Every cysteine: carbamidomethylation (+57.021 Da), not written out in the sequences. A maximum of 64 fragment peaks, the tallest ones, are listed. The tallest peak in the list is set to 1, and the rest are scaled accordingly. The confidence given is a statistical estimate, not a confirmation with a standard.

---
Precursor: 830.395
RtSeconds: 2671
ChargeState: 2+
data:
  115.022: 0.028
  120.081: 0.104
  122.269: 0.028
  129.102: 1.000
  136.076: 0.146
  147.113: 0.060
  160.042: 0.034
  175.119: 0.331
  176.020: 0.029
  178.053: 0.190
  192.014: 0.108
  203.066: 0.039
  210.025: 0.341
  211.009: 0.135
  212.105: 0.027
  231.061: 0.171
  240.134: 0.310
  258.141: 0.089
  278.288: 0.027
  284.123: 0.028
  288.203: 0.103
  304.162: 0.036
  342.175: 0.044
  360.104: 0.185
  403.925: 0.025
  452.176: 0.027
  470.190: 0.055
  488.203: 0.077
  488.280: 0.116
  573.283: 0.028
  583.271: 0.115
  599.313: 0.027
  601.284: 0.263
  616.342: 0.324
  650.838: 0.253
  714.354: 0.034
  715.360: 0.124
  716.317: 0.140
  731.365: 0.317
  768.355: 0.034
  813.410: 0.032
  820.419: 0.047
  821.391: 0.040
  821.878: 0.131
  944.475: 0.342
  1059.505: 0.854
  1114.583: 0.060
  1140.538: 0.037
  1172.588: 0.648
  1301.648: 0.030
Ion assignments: y1 = 175.119; y2 = 304.162; y4 = 488.280; y5 = 616.342; y6 = 731.365; y8 = 944.475; y9 = 1059.505; y10 = 1172.588; y11 2+ = 650.838; y12 2+ = 715.360; b2 = 231.061; b3 = 360.104; b4 = 488.203; b5 = 601.284; b6 = 716.317; y5-NH3 = 599.313; y7-NH3 = 813.410; b4-H2O = 470.190; b5-H2O = 583.271; a2 = 203.066; precursor-H2O 2+ = 821.391; precursor-NH3 2+ = 821.878
Shortlist: {"DDEKIDNVDQALER": 0.99}
Elemental formula: C67H110N20O29
Calculated monoisotopic mass: 1658.7748 Da
Matched intensity: 59%
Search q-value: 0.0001
Order not fixed by the main ion series: N7-V8, A11-L12

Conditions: Protein cleavage by trypsin. Instrument used: Q Exactive HF.